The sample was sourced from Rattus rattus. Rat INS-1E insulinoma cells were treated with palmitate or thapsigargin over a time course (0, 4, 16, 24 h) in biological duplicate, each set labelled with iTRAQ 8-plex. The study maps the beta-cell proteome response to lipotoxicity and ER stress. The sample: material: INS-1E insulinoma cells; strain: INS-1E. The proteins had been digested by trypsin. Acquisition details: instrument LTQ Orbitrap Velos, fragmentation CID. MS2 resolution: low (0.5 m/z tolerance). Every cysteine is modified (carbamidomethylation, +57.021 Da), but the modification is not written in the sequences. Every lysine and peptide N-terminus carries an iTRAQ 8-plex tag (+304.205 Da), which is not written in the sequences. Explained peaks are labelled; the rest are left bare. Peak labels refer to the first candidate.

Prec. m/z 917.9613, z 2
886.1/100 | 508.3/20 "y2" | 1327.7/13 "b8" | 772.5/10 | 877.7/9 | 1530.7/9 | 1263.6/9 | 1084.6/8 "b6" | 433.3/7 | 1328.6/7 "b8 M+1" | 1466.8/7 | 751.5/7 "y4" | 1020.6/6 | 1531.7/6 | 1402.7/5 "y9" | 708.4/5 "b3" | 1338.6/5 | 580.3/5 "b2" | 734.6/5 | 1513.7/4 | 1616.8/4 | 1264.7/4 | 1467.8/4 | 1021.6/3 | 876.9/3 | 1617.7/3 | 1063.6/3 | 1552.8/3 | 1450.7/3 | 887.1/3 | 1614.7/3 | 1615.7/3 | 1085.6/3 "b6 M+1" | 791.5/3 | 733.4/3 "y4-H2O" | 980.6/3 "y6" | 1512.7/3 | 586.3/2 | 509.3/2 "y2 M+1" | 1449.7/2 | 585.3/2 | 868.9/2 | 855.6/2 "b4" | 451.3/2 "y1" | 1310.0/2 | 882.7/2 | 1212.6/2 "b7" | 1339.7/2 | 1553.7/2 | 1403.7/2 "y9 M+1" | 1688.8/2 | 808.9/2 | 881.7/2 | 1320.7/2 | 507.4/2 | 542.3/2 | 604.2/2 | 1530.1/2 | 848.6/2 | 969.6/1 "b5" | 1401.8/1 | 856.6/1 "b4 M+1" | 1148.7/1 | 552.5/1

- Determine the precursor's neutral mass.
  Neutral mass: 1833.908 Da; formula: (m/z − 1.00728) × 2.

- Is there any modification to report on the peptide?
  Yes, it is modified: oxidation on M4.

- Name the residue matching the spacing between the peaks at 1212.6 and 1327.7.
  The observed gap, 115.1, agrees with the residue mass of aspartate (D), 115.0.

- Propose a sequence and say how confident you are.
  QFQM[+15.9949]NDQDGK
Probability correct: 99%
Close rivals: none found

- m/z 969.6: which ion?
  Peak m/z 969.6 -> b5: the first 5 residues (QFQMN), charge 1+.

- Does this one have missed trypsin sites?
  No missed cleavages.

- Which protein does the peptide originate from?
  Proline-rich coiled-coil 2B (Prrc2b, D3ZZ51, Rattus norvegicus), residues 318 to 327.